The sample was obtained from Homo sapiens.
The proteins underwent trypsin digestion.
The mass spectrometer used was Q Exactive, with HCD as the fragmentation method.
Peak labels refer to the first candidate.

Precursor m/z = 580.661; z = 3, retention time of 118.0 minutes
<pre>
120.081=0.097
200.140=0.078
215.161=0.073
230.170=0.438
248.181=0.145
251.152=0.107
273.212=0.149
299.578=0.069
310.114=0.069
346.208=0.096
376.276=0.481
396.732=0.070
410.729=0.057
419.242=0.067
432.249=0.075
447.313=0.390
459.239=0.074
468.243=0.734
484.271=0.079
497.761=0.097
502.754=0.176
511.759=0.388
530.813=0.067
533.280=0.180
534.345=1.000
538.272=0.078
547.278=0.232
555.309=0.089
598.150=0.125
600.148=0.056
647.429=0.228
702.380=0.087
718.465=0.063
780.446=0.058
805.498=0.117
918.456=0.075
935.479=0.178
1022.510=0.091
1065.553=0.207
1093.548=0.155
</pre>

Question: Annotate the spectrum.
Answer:
376.276  y1 +K[TMT6plex]
447.313  y2 +A
534.345  y3 +S
647.429  y4 +I
718.465  y5 +A
805.498  y6 +S
251.152  b2 2+ +[TMT6plex]-RD
410.729  b5 2+ +AFT
935.479  b6 +D
468.243  b6 2+
1022.510  b7 +S
511.759  b7 2+
1093.548  b8 +A
547.278  b8 2+
484.271  b2-NH3
555.309  b3-NH3
702.380  b4-NH3
918.456  b6-NH3
459.239  b6-H2O 2+
502.754  b7-H2O 2+
538.272  b8-H2O 2+
1065.553  a8
120.081  imm. F
230.170  tag ion

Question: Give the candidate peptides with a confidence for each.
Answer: [TMT6plex]-RDAFTDSAISAK[TMT6plex] - 99%

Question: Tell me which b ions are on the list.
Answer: b2, b5, b6, b7 and b8.

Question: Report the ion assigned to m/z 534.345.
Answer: m/z 534.345, ion y3, the last 3 residues (SAK), charge 1+.

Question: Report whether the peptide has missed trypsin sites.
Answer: 1 missed, following R1.

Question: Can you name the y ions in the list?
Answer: y1, y2, y3, y4, y5 and y6.